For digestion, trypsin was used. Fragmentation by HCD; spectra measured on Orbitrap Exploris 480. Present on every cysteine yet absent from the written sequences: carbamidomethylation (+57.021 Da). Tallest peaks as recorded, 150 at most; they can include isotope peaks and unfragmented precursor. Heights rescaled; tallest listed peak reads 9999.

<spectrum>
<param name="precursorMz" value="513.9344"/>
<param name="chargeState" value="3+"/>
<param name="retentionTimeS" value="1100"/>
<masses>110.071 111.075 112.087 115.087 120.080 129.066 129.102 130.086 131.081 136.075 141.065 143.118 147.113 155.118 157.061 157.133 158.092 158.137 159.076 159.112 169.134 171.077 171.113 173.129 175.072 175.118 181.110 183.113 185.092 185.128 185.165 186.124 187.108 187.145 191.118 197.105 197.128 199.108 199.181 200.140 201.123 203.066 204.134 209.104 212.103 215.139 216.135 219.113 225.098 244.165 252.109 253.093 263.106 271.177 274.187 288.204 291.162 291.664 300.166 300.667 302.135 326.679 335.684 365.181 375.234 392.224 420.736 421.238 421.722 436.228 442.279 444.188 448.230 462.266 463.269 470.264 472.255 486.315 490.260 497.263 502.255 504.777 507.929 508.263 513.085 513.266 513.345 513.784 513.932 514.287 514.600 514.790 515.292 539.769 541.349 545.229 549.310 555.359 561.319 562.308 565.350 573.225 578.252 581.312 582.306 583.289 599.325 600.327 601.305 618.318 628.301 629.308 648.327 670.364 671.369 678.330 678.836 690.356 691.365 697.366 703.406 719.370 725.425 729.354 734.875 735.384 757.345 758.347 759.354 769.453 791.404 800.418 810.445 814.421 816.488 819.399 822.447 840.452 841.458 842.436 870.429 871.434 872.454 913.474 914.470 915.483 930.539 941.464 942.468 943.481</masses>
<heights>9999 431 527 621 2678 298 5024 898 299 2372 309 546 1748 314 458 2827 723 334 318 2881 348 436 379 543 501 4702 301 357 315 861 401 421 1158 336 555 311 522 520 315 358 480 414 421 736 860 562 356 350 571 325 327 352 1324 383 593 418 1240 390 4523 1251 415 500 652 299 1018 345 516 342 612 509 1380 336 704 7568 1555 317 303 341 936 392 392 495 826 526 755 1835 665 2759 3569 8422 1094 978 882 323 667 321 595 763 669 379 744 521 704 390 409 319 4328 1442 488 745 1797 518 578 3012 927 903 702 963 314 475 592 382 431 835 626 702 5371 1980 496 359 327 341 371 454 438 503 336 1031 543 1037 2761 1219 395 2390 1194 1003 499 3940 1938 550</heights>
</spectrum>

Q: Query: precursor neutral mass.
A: That works out to 1538.781 Da: (m/z − 1.00728) × 3.

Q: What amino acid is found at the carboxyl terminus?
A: R = arginine.

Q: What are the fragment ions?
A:
175.12  y1
288.20  y2
375.23  y3
462.27  y4
599.33  y5
300.17  y5 2+
670.36  y6
335.68  y6 2+
392.22  y7 2+
678.33  y12 2+
734.88  y13 2+
185.13  b2
628.30  b6
757.35  b7
870.43  b8
941.46  b9
539.77  b10 2+
158.09  y1-NH3
271.18  y2-NH3
581.31  y5-H2O
291.16  y5-H2O 2+
326.68  y6-H2O 2+
448.23  y8-NH3 2+
191.12  b4-NH3 2+
157.13  a2
729.35  a7
842.44  a8
913.47  a9
507.93  prec-H2O 3+
513.93  prec 3+
143.12  internal LG-CO
157.06  internal SS-H2O
171.11  internal LG
173.13  internal SI-CO
175.07  internal SS
181.11  internal AH-CO
183.11  internal SI-H2O
197.11  internal HS-CO
201.12  internal SI
209.10  internal AH
225.10  internal HS
110.07  imm(H)
112.09  imm(R-NH3)
111.08  imm(H) M+1
158.14  a2 M+1
291.66  y5-H2O 2+ M+1
300.67  y5 2+ M+1
463.27  y4 M+1
508.26  prec-H2O 3+ M+1
600.33  y5 M+1
629.31  b6 M+1
671.37  y6 M+1
678.84  y12 2+ M+1
758.35  b7 M+1
759.35  b7 M+2
871.43  b8 M+1
914.47  a9 M+1
942.47  b9 M+1

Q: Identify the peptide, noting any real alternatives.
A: ALGRDDELAHSSIR
Certainty: 99%
Also possible: none in contention